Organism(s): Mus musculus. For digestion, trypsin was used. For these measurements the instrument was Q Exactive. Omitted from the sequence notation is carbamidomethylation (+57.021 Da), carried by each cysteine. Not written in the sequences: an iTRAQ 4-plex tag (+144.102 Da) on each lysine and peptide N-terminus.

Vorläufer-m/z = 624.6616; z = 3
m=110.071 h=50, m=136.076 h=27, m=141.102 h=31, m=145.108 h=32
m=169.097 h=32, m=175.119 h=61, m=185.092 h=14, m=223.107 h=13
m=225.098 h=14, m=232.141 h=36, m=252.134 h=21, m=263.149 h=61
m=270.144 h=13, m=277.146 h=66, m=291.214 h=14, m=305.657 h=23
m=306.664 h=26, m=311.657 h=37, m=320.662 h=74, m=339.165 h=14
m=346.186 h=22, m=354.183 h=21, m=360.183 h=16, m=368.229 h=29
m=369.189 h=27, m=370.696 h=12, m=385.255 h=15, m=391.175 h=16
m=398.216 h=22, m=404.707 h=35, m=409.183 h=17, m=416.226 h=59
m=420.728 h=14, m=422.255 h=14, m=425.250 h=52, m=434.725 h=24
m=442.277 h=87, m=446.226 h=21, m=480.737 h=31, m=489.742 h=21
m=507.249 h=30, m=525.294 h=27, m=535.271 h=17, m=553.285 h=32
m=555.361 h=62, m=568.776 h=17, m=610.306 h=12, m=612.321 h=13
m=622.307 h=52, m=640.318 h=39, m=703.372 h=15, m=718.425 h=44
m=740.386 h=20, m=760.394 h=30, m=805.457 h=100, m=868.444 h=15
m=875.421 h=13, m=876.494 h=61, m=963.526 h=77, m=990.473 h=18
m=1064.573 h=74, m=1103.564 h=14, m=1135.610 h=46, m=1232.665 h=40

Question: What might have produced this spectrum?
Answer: SPSHSPATSASYIGPIR (secure, 99%)

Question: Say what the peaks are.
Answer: imm. H = 110.071; imm. Y = 136.076; internal PA-CO = 141.102; tag ion = 145.108; internal PA = 169.097; y1 = 175.119; internal PS = 185.092; internal SH = 225.098; b1 = 232.141; internal PAT-H2O = 252.134; internal PAT = 270.144; b4^2 = 277.146; b5-H2O^2 = 311.657; b5^2 = 320.662; b6-H2O^2 = 360.183; y3-NH3 = 368.229; b6^2 = 369.189; y3 = 385.255; b3-H2O = 398.216; b7^2 = 404.707; internal PSHS = 409.183; b3 = 416.226; y4-NH3 = 425.250; y4 = 442.277; b8-H2O^2 = 446.226; b9-H2O^2 = 489.742; a4 = 525.294; b4-H2O = 535.271; b4 = 553.285; y5 = 555.361; b11-H2O^2 = 568.776; a5 = 612.321; b5-H2O = 622.307; b5 = 640.318; y6 = 718.425; y7 = 805.457; y8 = 876.494; y9 = 963.526; y10 = 1064.573; y11 = 1135.610; y12 = 1232.665

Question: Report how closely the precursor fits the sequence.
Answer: That is an error of -1.6 ppm, since the calculated m/z is 624.6626.

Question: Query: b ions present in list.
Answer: b1, b3, b4, b5, b6 and b7.